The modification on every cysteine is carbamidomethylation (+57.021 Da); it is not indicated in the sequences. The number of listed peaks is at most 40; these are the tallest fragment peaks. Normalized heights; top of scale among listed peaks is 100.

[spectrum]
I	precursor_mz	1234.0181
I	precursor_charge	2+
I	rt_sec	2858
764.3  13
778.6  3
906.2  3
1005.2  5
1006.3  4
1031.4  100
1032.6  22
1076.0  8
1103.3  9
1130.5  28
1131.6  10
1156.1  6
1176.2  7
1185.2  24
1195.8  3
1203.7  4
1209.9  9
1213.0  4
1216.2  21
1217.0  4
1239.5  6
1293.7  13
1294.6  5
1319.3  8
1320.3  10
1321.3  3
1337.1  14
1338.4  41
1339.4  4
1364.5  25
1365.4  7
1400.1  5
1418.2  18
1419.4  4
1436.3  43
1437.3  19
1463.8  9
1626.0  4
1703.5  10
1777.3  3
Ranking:
#1 DFS[+79.9663]DEDQSVAYVPGISTEGNTR, 0.55
#2 DFSDEDQS[+79.9663]VAYVPGISTEGNTR, 0.35
Precursor neutral mass: 2466.022 Da
Matched peaks, taking the likeliest candidate:
764.3,y7
1031.4,y10
1130.5,y11
1293.7,y12
1364.5,y13
1463.8,y14
1103.3,b9
1337.1,b11
1436.3,b12
1703.5,b15
906.2,b8-H3PO4
1005.2,b9-H3PO4
1156.1,b10-H2O
1239.5,b11-H3PO4
1319.3,b11-H2O
1320.3,b11-NH3
1338.4,b12-H3PO4
1185.2,parent-H3PO4^2
1006.3,b9-H3PO4+i
1032.6,y10+i
1131.6,y11+i
1294.6,y12+i
1321.3,b11-NH3+i
1339.4,b12-H3PO4+i
1365.4,y13+i
1437.3,b12+i

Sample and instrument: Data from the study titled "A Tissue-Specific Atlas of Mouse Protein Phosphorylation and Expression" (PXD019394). Source species: Mus musculus. Recorded for this sample: run type: fraction series; material: testis; extract: phosphopeptides, SCX-IMAC enrichment; fraction: 3. Proteolysis: trypsin. Mass spectrometer: LTQ Orbitrap. Fragmentation method: CID. Fragment tolerance: 0.5 m/z.